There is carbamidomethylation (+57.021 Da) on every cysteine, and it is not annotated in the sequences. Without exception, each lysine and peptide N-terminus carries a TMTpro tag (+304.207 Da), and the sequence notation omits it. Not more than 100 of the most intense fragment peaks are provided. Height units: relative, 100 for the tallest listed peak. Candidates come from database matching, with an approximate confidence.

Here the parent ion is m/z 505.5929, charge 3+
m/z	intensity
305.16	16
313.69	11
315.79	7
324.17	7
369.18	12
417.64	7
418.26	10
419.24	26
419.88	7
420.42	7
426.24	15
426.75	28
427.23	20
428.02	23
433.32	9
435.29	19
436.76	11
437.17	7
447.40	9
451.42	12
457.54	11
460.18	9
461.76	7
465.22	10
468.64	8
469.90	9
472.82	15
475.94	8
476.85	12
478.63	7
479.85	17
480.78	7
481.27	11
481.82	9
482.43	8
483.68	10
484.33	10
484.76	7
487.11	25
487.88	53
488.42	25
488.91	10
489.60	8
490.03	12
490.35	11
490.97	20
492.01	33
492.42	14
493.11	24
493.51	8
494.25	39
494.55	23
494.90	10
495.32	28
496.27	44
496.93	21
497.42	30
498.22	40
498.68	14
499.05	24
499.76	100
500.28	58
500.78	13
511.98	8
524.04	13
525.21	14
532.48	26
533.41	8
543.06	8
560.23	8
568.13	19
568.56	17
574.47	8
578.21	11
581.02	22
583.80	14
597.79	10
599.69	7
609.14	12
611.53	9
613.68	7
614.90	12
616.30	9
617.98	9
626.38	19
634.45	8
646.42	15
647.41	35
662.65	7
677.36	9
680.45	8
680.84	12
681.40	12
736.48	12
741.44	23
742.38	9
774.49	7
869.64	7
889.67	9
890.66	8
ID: NLNQDQEHGR, 0.98
Modifications: only the fixed ones; Molecular formula: C55[13C]7H100N20[15N]2O22; Theoretical neutral mass: 1513.7558 Da; Error: +0.7 ppm; Bond coverage: 7 of 9; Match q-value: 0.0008; Residues the ladder does not order: H8-R10
Peaks accounted for: 499.76 = prec-H2O³⁺, 498.22 = y4, 492.01 = y8²⁺, 532.48 = b2, 419.24 = b1, 741.44 = y6, 626.38 = y5, 435.29 = y7²⁺, 646.42 = b3, 369.18 = y3, 313.69 = y5²⁺, 742.38 = y6+i, 889.67 = b5, 533.41 = b2+i, 869.64 = y7, 774.49 = b4

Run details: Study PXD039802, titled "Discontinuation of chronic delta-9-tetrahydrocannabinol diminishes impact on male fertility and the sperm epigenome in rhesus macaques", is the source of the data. The origin of the sample is Macaca mulatta. Sample details: run type: fraction series; material: seminal fluid; mixed conditions: pre-THC, moderate THC, heavy THC and post-discontinuation samples plus pooled reference. The proteins were cleaved with trypsin. Instrument: Orbitrap Fusion. The fragment scans are low resolution (about ±0.5 m/z).